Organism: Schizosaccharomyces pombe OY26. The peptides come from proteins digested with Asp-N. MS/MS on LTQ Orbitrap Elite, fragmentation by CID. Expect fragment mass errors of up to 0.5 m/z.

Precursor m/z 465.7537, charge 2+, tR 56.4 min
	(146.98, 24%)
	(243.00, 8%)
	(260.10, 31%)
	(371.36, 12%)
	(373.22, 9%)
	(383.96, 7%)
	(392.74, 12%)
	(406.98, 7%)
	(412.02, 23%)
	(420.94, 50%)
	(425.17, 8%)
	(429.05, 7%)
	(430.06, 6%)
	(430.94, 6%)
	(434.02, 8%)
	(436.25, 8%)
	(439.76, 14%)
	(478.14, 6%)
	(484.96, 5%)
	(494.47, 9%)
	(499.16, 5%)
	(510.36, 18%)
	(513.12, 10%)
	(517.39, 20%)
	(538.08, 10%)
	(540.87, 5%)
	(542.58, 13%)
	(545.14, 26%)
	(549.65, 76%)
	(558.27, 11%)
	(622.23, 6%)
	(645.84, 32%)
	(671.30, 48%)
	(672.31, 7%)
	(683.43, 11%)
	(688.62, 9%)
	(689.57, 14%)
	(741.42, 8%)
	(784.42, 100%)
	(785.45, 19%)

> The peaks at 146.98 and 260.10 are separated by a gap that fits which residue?
The gap equals 113.12 and corresponds to leucine or isoleucine (L/I), which has a residue mass of 113.08.

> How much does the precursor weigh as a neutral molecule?
Result 929.493 Da; calc: (m/z − 1.00728) × 2.

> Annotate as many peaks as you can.
146.98 (y1); 260.10 (y2); 671.30 (b6); 784.42 (b7); 392.74 (b7++); 373.22 (y3 or b3); 558.27 (y5 or b5); 672.31 (b6 isotope); 785.45 (b7 isotope)

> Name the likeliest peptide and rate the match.
DTRNALLQ (confident, 99%)

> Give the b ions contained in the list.
b6 and b7.

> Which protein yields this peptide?
N-terminal acetyltransferase A complex subunit nat1 (nat1, O74985), residues 133 to 140.

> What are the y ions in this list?
y1 and y2.

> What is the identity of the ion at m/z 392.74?
The peak at m/z 392.74 is assigned to b7++, which represents the first 7 residues (DTRNALL), charge 2+.